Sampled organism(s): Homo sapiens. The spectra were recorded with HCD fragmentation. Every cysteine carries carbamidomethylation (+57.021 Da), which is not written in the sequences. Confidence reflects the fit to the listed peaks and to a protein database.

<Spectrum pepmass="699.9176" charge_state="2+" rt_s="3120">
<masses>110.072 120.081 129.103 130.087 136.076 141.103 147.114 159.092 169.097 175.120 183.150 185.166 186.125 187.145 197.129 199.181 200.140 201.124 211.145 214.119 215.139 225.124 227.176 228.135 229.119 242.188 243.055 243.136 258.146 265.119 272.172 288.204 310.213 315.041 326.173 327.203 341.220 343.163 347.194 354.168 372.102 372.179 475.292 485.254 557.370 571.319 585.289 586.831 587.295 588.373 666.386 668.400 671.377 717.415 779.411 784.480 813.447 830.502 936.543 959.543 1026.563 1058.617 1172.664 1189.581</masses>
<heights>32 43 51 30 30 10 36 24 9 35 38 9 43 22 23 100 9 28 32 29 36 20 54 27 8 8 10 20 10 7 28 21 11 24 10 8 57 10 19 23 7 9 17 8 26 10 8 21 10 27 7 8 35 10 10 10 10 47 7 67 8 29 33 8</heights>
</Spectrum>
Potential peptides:
1) LLNVELELKAEK, 99%
Elemental formula: C63H111N15O20
Calculated monoisotopic mass: 1397.8130 Da
Protein match: T-complex protein 1 subunit eta (CCT7, Q99832)
Location: 239-250
Organism: Homo sapiens
Observed mass: 1397.821 Da
Order not fixed by the main ion series: A10-E11
Peak identities: 129.103 -> y1-H2O, 130.087 -> y1-NH3, 147.114 -> y1, 199.181 -> a2, 227.176 -> b2, 258.146 -> y2-H2O, 327.203 -> int LNV, 341.220 -> b3, 343.163 -> int NVE, 347.194 -> y3, 354.168 -> int ELE-H2O, 372.179 -> int ELE, 475.292 -> y4, 586.831 -> y10²⁺, 588.373 -> y5, 717.415 -> y6, 830.502 -> y7, 959.543 -> y8, 1058.617 -> y9, 1172.664 -> y10